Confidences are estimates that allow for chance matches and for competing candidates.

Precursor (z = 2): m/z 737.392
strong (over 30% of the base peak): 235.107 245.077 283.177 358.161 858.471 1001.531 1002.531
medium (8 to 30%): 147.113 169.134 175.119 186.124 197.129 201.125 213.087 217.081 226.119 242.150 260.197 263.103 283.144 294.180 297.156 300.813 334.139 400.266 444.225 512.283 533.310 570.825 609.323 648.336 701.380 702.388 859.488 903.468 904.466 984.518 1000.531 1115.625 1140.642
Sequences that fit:
#1 DFAPGKPLN[+0.9840]C[+57.0215]IIK	secure, 99%
Modifications: deamidation on N9 and carbamidomethylation on C10; Theoretical neutral mass: 1472.7697 Da; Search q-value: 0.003; Organism: Rattus norvegicus; Observed mass: 1472.769 Da; Order not shown by the fragments: D1-F2, P4-K6, P7-L8, C10-I11
Fragment ions: 147.113 [y1]; 260.197 [y2]; 533.310 [y4]; 648.336 [y5]; 858.471 [y7]; 1140.642 [y10]; 570.825 [y10++]; 263.103 [b2]; 334.139 [b3]; 235.107 [a2]; 226.119 [internal APG]; 283.177 [internal PGK]

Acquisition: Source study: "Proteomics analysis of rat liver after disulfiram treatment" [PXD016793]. The sample was prepared from Rattus norvegicus. The sample: strain: Sprague-Dawley; material: liver; treatment: none (standard diet alone); dose: 0 mg/kg body weight; medium: standard diet; time: 12 weeks. Enzyme: trypsin. MS2 spectra: HCD, acquired on Q Exactive.